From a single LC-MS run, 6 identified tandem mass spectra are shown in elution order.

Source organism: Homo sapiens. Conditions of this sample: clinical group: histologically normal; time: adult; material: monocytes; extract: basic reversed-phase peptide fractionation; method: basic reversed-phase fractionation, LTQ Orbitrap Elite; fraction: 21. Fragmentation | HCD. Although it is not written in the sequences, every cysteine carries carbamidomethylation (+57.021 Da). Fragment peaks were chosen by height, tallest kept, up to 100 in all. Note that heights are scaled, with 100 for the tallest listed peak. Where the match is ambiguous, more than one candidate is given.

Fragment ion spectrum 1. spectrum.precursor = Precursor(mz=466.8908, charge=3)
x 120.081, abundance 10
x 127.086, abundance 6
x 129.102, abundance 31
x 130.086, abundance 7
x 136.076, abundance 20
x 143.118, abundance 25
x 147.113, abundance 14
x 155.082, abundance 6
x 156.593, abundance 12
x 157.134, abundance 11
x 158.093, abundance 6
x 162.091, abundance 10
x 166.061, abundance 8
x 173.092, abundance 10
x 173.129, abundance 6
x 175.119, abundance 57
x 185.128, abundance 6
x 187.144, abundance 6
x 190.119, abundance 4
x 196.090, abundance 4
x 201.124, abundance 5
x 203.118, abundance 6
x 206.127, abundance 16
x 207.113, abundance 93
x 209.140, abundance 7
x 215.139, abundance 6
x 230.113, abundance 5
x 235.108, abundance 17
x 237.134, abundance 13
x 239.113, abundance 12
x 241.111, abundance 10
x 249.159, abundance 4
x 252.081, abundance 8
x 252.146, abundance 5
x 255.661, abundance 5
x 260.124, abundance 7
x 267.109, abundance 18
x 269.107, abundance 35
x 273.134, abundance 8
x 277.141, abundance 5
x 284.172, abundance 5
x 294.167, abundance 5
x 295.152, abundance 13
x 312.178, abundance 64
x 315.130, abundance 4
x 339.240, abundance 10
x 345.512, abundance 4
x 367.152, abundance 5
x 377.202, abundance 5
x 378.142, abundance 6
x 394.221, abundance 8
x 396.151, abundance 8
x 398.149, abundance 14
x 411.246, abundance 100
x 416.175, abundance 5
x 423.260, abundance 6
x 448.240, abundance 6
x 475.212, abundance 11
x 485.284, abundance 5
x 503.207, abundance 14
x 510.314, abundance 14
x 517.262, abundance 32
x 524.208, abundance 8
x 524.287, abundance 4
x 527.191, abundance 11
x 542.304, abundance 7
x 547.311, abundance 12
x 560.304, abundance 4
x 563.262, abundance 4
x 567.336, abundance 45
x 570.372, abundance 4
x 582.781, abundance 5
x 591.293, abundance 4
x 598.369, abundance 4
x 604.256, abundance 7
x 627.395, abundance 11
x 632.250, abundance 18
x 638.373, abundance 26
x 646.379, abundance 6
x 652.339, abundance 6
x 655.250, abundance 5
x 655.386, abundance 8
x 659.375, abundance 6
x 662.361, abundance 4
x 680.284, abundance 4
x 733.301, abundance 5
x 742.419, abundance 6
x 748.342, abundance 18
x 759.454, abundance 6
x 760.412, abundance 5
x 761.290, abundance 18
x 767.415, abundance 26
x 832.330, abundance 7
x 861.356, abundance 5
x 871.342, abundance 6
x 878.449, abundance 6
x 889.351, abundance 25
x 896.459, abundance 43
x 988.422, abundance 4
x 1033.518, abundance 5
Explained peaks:
175.119  y1+ +R
312.178  y2+ +H
156.593  y2++
411.246  y3+ +V
206.127  y3++
510.314  y4+ +V
255.661  y4++
567.336  y5+ +G
284.172  y5++
638.373  y6+ +A
767.415  y7+ +E
896.459  y8+ +E
1033.518  y9+ +H
517.262  y9++
582.781  y10++ +M
235.108  b2+ +SF
503.207  b4+ +MH
632.250  b5+ +E
761.290  b6+ +E
832.330  b7+ +A
889.351  b8+ +G
988.422  b9+ +V
158.093  y1-NH3+
294.167  y2-H2O+
295.152  y2-NH3+
394.221  y3-NH3+
878.449  y8-H2O+
871.342  b8-H2O+
207.113  a2+
475.212  a4+
604.256  a5+
733.301  a6+
861.356  a8+
209.140  internal VH-CO
237.134  internal VH
239.113  internal HE-CO
241.111  internal MH-CO
267.109  internal HE
269.107  internal MH
378.142  internal HEE-H2O
396.151  internal HEE
398.149  internal MHE
416.175  internal FMH
527.191  internal MHEE
120.081  F immonium
Proposed sequence: SFMHEEAGVVHR [99%]
Modified residues: none | Precursor mass error: -0.3 ppm | Share of listed intensity explained: 68% | Taxon: Homo sapiens | Observed mass: 1397.651 Da | Residues the ladder does not order: S1-F2

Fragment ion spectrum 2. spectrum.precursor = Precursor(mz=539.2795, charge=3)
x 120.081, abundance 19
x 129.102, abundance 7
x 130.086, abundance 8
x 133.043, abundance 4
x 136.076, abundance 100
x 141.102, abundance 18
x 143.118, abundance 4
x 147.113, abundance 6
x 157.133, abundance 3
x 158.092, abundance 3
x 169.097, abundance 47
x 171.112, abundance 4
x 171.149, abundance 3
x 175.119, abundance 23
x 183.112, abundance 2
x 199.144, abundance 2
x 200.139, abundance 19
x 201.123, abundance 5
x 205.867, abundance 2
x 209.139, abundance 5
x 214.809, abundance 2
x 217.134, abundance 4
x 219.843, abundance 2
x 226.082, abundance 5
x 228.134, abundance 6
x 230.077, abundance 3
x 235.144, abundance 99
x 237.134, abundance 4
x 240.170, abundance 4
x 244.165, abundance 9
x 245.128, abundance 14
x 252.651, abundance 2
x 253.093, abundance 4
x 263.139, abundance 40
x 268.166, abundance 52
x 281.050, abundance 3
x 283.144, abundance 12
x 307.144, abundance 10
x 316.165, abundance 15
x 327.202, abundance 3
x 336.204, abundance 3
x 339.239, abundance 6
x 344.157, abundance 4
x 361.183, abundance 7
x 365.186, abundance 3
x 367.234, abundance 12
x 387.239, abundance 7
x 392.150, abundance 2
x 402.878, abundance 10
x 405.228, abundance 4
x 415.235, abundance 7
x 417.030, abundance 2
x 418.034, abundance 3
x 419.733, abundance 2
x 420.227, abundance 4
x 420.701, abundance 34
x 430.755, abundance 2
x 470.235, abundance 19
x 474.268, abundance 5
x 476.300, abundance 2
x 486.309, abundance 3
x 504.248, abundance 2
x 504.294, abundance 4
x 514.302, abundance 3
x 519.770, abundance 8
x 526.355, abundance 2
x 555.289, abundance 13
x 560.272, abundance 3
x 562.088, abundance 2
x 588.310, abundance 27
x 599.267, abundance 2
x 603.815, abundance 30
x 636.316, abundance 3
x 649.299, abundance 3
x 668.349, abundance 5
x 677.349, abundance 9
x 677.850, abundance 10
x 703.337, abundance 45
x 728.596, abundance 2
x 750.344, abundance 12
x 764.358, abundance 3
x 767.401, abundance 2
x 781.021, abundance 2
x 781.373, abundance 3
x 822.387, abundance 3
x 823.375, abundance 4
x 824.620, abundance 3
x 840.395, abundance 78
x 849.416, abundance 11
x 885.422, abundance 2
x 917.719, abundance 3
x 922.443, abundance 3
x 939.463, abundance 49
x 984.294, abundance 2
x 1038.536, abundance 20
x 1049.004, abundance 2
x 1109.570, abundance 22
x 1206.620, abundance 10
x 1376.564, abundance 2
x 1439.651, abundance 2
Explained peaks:
175.119  y1+ +R
361.183  y3+ +GE
474.268  y4+ +L
588.310  y5+ +N
703.337  y6+ +D
840.395  y7+ +H
420.701  y7++
939.463  y8+ +V
470.235  y8++
1038.536  y9+ +V
519.770  y9++
1109.570  y10+ +A
555.289  y10++
1206.620  y11+ +P
603.815  y11++
402.878  y11+++
677.349  y12++ +F
263.139  b2+ +VY
158.092  y1-NH3+
344.157  y3-NH3+
822.387  y7-H2O+
823.375  y7-NH3+
922.443  y8-NH3+
668.349  y12-H2O++
245.128  b2-H2O+
235.144  a2+
141.102  internal PA-CO
143.118  internal AV-CO
169.097  internal PA
171.112  internal AV
171.149  internal VV-CO
199.144  internal VV
200.139  internal NL-CO
209.139  internal VH-CO
228.134  internal NL
230.077  internal DN
237.134  internal VH
253.093  internal HD
268.166  internal PAV
316.165  internal FPA
336.204  internal VVH
367.234  internal PAVV
415.235  internal FPAV
504.294  internal PAVVH
120.081  F immonium
136.076  Y immonium
677.850  y12++ isotope
Proposed sequence: VYFPAVVHDNLGER [99%]
Modified residues: none | Precursor mass error: +0.8 ppm | Share of listed intensity explained: 82% | Taxon: Homo sapiens | Observed mass: 1614.817 Da | Residues the ladder does not order: V1-Y2, G12-E13

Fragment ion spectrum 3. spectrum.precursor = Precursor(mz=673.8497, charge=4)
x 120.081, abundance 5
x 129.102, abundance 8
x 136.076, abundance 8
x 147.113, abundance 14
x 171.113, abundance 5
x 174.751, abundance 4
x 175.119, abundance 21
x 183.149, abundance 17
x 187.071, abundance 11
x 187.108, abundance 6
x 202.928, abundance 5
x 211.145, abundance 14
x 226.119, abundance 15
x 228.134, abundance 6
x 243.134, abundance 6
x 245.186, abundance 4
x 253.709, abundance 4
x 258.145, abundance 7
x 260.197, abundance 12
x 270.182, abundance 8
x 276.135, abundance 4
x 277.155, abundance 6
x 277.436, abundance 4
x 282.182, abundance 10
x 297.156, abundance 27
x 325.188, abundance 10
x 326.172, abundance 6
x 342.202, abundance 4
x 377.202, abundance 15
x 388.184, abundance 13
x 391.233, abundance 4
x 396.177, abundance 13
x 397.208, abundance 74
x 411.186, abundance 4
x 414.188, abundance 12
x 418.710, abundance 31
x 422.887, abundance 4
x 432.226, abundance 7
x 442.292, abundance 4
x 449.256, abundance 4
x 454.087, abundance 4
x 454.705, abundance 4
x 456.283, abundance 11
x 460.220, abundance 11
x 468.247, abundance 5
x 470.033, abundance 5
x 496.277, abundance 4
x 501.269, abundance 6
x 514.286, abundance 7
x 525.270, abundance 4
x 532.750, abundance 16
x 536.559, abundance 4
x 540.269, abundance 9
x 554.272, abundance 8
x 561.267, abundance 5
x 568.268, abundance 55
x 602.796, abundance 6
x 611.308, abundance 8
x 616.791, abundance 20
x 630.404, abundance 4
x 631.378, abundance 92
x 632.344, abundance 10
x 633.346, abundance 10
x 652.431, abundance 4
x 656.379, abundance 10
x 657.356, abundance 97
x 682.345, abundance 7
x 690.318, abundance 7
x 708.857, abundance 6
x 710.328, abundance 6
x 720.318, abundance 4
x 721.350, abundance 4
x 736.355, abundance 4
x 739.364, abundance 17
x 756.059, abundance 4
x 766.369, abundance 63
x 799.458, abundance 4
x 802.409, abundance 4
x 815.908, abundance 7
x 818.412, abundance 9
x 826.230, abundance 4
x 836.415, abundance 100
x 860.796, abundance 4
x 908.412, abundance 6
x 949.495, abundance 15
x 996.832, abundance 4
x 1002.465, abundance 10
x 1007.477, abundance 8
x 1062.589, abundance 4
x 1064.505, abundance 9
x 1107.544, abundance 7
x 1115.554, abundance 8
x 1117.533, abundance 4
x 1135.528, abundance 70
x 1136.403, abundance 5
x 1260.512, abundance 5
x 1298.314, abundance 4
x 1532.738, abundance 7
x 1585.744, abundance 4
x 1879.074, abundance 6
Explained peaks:
147.113  y1+ +K
377.202  y3+ +TE
540.269  y4+ +Y
611.308  y5+ +A
682.345  y6+ +A
739.364  y7+ +G
836.415  y8+ +P
418.710  y8++
949.495  y9+ +L
1062.589  y10+ +I
277.155  b2+ +IY
736.355  b6+
908.412  b8+ +GD
454.705  b8++
1007.477  b9+ +V
1064.505  b10+ +G
532.750  b10++
1135.528  b11+ +A
568.268  b11++
616.791  b12++ +P
708.857  b14++ +IA
766.369  b15++ +D
815.908  b16++ +V
129.102  y1-H2O+
258.145  y2-H2O+
297.156  y5-H2O++
721.350  y7-H2O+
818.412  y8-H2O+
388.184  b3-NH3+
1117.533  b11-H2O+
183.149  internal PI-CO
187.071  internal AD
211.145  internal PI
226.119  internal GAP
228.134  internal VGA
282.182  internal API
325.188  internal VGAP
397.208  internal PIAD
460.220  internal PGAAY
496.277  internal PIADV
561.267  internal PGAAYT
136.076  Y immonium
Proposed sequence: IYQGHHGDVGAPIADVILPGAAYTEK [99%]
Modified residues: none | Precursor mass error: +1.5 ppm | Share of listed intensity explained: 59% | Taxon: Homo sapiens | Observed mass: 2691.370 Da | Residues the ladder does not order: I1-Y2, Q3-H6, G7-D8, I13-A14, T24-E25

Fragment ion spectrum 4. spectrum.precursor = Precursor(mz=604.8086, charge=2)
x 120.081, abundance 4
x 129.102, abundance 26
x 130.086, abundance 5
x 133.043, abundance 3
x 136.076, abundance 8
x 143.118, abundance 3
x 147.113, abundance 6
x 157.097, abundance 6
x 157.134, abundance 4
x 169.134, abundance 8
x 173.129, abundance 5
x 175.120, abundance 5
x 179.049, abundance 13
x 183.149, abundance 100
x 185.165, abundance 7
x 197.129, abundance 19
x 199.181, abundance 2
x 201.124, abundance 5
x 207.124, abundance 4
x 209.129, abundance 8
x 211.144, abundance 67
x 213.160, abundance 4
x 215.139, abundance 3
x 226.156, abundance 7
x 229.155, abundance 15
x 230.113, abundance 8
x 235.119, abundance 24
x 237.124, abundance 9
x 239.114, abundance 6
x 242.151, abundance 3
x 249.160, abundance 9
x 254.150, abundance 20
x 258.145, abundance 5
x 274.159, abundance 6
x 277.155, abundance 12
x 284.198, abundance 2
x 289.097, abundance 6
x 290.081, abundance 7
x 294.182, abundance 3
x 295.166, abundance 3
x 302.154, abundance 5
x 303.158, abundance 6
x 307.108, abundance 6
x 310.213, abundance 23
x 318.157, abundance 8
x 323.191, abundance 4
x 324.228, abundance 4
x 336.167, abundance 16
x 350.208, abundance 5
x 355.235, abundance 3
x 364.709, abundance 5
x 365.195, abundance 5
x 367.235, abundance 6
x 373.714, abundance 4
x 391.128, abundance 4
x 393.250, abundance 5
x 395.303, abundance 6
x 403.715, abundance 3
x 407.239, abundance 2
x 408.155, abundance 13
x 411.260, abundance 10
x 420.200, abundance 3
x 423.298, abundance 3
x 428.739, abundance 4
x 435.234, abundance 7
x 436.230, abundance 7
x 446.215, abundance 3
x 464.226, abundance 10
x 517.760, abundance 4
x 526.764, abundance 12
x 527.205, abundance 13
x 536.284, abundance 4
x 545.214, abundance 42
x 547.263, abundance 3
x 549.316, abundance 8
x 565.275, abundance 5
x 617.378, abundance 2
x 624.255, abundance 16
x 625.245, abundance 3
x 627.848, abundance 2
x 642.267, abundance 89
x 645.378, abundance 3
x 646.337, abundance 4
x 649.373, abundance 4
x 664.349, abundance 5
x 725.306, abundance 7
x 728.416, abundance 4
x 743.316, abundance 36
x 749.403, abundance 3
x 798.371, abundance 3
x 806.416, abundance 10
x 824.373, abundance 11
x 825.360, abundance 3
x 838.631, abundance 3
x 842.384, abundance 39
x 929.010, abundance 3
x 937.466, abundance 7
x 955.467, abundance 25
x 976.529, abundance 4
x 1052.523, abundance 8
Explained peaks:
179.049  y1+ +C
307.108  y2+ +Q
408.155  y3+ +T
545.214  y4+ +H
642.267  y5+ +P
743.316  y6+ +T
842.384  y7+ +V
955.467  y8+ +L
1052.523  y9+ +P
526.764  y9++
157.097  b1+ +[+43.0058]-L
254.150  b2+ +P
367.235  b3+ +L
289.097  y2-H2O+
290.081  y2-NH3+
391.128  y3-NH3+
527.205  y4-H2O+
624.255  y5-H2O+
625.245  y5-NH3+
725.306  y6-H2O+
824.373  y7-H2O+
825.360  y7-NH3+
937.466  y8-H2O+
517.760  y9-H2O++
129.102  a1+
226.156  a2+
173.129  internal VT-CO
183.149  internal PL-CO
185.165  internal LV-CO
201.124  internal VT
207.124  internal PH-CO
211.144  internal PL
213.160  internal LV
230.113  internal TQ
235.119  internal PH
239.114  internal HT
310.213  internal PLV
318.157  internal TPH-H2O
336.167  internal TPH
411.260  internal PLVT
435.234  internal VTPH
464.226  internal PHTQ
133.043  C(cam) immonium
Proposed sequence: [+43.0058]-LPLVTPHTQC [99%]
Modified residues: carbamylation on the N-terminus | Precursor mass error: +0.6 ppm | Share of listed intensity explained: 72% | Taxon: Homo sapiens | Observed mass: 1207.603 Da | Residues the ladder does not order: none

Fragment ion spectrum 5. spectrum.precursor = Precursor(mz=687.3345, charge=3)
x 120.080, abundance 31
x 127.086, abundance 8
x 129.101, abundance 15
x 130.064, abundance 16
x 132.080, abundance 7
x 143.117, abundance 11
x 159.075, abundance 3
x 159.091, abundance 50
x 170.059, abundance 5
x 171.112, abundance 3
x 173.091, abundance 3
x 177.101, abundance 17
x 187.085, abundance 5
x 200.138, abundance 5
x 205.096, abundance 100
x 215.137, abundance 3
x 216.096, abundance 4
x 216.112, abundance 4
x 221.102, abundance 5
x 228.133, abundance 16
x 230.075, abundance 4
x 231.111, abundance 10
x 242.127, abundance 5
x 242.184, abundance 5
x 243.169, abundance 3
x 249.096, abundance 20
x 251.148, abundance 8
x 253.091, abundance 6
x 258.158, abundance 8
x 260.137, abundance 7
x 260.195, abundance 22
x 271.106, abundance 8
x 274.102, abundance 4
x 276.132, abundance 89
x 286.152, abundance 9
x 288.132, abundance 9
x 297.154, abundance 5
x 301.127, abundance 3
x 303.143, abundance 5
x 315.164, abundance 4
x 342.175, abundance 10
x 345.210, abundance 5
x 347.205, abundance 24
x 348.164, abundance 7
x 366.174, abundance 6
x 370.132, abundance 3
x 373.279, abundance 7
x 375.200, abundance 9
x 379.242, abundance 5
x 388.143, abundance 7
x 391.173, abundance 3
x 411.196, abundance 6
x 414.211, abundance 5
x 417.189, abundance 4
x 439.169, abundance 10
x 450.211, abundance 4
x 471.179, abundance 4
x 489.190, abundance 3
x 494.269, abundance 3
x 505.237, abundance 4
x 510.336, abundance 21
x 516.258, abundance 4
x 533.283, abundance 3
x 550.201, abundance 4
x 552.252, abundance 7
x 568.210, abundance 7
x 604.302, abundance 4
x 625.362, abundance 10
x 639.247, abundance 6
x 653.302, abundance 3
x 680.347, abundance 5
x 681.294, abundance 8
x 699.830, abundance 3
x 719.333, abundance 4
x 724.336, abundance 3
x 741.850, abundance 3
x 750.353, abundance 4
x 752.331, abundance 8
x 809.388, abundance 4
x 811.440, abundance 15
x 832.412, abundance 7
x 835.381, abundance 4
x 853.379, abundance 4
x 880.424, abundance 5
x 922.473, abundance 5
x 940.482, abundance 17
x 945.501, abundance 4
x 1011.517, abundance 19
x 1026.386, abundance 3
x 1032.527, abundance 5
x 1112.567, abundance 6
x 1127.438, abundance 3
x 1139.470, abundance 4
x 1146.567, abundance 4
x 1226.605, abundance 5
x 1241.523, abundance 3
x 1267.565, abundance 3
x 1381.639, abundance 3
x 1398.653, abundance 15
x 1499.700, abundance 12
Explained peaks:
260.195  y2+ +KI
373.279  y3+ +L
510.336  y4+ +H
625.362  y5+ +D
811.440  y6+ +W
940.482  y7+ +E
1011.517  y8+ +A
1112.567  y9+ +T
1226.605  y10+ +N
1398.653  y12+ +GD
699.830  y12++
1499.700  y13+ +T
750.353  y13++
205.096  b2+ +FG
276.132  b3+ +A
375.200  b4+ +V
242.184  y2-H2O+
243.169  y2-NH3+
922.473  y7-H2O+
1381.639  y12-NH3+
187.085  b2-H2O+
177.101  a2+
347.205  a4+
143.117  internal AV-CO
159.075  internal TG
171.112  internal AV
173.091  internal TA
216.096  internal NT
228.133  internal GAV
230.075  internal DN
251.148  internal HL
253.091  internal DH
258.158  internal VW-CO
260.137  internal WT-CO
274.102  internal TGD
286.152  internal VW
288.132  internal WT
366.174  internal DHL
379.242  internal HLK
388.143  internal TGDN
414.211  internal GAVW
439.169  internal WDH
494.269  internal DHLK
552.252  internal WDHL
568.210  internal EWDH
120.080  F immonium
159.091  W immonium
Proposed sequence: FGAVWTGDNTAEWDHLKI [99%]
Modified residues: none | Precursor mass error: +0.8 ppm | Share of listed intensity explained: 69% | Taxon: Homo sapiens | Observed mass: 2058.982 Da | Residues the ladder does not order: F1-G2, G7-D8, K17-I18

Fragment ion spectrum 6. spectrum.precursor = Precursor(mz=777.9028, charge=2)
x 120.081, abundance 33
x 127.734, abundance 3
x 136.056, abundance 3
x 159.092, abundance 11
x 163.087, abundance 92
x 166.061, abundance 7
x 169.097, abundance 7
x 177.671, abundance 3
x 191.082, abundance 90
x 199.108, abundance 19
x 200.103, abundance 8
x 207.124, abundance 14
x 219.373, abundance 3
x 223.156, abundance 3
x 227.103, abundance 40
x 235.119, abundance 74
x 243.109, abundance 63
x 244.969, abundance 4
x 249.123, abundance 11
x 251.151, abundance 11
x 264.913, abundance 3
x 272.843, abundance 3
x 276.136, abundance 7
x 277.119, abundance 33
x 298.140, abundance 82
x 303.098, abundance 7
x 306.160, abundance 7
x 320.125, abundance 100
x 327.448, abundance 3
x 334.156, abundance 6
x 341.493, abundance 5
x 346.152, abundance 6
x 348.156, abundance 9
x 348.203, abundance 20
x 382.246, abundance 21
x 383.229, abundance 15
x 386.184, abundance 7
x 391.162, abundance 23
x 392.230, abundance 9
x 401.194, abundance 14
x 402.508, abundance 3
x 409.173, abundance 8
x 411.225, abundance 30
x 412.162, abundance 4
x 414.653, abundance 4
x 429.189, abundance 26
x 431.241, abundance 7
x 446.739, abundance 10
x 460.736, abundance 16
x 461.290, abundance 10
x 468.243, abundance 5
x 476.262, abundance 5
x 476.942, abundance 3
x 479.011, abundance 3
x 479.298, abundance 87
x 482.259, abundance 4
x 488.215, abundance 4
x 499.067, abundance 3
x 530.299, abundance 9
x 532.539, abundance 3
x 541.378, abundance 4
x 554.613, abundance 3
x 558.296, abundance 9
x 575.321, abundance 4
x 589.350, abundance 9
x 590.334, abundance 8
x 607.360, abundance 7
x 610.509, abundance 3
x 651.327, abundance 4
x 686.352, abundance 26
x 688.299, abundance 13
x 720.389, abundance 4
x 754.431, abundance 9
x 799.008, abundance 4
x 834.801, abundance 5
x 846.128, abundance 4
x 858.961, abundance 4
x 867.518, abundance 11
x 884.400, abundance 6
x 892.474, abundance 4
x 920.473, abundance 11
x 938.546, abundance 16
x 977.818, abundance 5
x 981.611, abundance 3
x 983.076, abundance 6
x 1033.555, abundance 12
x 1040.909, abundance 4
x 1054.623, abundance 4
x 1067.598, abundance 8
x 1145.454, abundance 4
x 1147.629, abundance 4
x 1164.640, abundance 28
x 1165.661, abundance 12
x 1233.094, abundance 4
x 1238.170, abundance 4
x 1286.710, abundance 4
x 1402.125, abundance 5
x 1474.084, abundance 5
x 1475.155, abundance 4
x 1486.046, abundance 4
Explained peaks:
382.246  y3+ +HLI
479.298  y4+ +P
607.360  y5+ +Q
754.431  y6+ +F
867.518  y7+ +L
938.546  y8+ +A
1067.598  y9+ +E
1164.640  y10+ +P
191.082  b1+ +[+43.0058]-F
320.125  b2+ +E
391.162  b3+ +A
488.215  b4+ +P
688.299  b6+ +EA
461.290  y4-H2O+
590.334  y5-NH3+
1147.629  y10-NH3+
163.087  a1+
298.140  internal EAP
348.203  internal PHL
411.225  internal PEAL
476.262  internal QPHL
558.296  internal PEALF
686.352  internal PEALFQ
120.081  F immonium
Proposed sequence: [+43.0058]-FEAPEALFQPHLI [99%]
Modified residues: carbamylation on the N-terminus | Precursor mass error: +2.1 ppm | Share of listed intensity explained: 52% | Taxon: Homo sapiens | Observed mass: 1553.791 Da | Residues the ladder does not order: H11-I13